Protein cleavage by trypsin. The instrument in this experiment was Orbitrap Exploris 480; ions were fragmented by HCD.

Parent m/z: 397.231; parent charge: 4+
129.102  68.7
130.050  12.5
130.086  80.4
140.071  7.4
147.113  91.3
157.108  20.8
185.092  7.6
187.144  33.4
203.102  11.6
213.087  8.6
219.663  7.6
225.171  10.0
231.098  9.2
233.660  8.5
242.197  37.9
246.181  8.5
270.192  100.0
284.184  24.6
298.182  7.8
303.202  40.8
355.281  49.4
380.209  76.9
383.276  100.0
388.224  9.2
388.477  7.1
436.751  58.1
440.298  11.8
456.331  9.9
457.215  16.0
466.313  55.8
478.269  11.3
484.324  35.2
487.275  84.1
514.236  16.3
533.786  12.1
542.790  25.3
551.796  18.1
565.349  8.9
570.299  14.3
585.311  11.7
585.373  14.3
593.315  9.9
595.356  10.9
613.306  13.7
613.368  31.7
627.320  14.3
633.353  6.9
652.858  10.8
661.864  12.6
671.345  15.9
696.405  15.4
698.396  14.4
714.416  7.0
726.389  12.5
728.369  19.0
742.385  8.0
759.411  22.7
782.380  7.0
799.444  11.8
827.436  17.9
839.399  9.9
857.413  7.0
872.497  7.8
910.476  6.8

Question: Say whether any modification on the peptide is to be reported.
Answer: Nope.

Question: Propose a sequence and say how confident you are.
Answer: RLLTETLGRQDGVK (confident)

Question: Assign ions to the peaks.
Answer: b2 at 270.19, b3 at 383.28, y1 at 147.11, y9 2+ at 487.28, y1-NH3 at 130.09, y7 2+ at 380.21, y1-H2O at 129.10, y8 2+ at 436.75, b4-H2O at 466.31, a3 at 355.28, y3 at 303.20, a2 at 242.20, b4 at 484.32, b5 at 613.37, y10-H2O 2+ at 542.79, y7 at 759.41, y10 2+ at 551.80, int(GRQD) at 457.22, b6-H2O at 696.41, a5 at 585.37, b12-H2O 2+ at 661.86, int(TE-CO) at 203.10, y9-H2O 2+ at 478.27, b5-H2O at 595.36, y11-H2O 2+ at 593.32, a4 at 456.33, int(TE) at 231.10, int(TE-H2O) at 213.09, y2 at 246.18, b4-H2O 2+ at 233.66, y7-NH3 at 742.39, b5-H2O 2+ at 298.18, y8 at 872.50, b6 at 714.42, b11-H2O 2+ at 633.35